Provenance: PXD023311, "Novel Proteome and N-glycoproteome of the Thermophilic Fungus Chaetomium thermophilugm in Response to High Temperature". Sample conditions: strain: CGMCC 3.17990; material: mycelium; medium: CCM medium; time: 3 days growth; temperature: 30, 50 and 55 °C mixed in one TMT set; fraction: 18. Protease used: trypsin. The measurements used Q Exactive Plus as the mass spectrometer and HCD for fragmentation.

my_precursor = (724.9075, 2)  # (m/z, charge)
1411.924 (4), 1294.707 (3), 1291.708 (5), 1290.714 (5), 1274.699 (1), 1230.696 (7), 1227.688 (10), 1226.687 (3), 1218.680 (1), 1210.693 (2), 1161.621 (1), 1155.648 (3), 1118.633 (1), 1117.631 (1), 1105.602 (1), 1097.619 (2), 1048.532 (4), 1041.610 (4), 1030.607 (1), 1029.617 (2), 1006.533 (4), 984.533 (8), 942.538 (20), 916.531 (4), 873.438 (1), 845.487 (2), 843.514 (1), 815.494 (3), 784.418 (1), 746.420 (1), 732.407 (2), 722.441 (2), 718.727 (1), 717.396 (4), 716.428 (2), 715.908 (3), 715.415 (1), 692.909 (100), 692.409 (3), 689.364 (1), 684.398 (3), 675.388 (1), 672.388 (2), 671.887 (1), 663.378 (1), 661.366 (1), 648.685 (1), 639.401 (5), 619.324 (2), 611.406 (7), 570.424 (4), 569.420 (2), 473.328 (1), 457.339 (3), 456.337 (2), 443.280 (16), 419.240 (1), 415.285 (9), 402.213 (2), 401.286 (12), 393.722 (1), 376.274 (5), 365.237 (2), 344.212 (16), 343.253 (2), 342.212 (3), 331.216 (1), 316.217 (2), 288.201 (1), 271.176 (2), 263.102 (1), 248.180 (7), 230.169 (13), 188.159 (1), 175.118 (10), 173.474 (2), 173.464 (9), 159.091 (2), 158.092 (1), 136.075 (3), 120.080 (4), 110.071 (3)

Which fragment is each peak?
  175.118 y1
  288.201 y2
  401.286 y3
  663.378 y5
  1006.533 y8
  1105.602 y9
  344.212 b1
  443.280 b2
  639.401 b4
  1048.532 b7
  1161.621 b8
  1274.699 b9
  158.092 y1-NH3
  271.176 y2-NH3
  746.420 y6-CH4SO
  845.487 y7-CH4SO
  942.538 y8-CH4SO
  1041.610 y9-CH4SO
  722.441 b5-CH4SO
  984.533 b7-CH4SO
  1097.619 b8-CH4SO
  1210.693 b9-CH4SO
  316.217 a1
  415.285 a2
  611.406 a4
  692.909 parent-CH4SO++
  715.908 parent-H2O++
  120.080 Imm-F
  230.169 tag ion

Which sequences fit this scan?
[TMT6plex]-NVPVM[Oxidation]FDLLR
Conf.: 0.99

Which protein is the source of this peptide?
Presequence protease, mitochondrial (CTHT_0066280, G0SGG8, Chaetomium thermophilum), residues 666 to 675.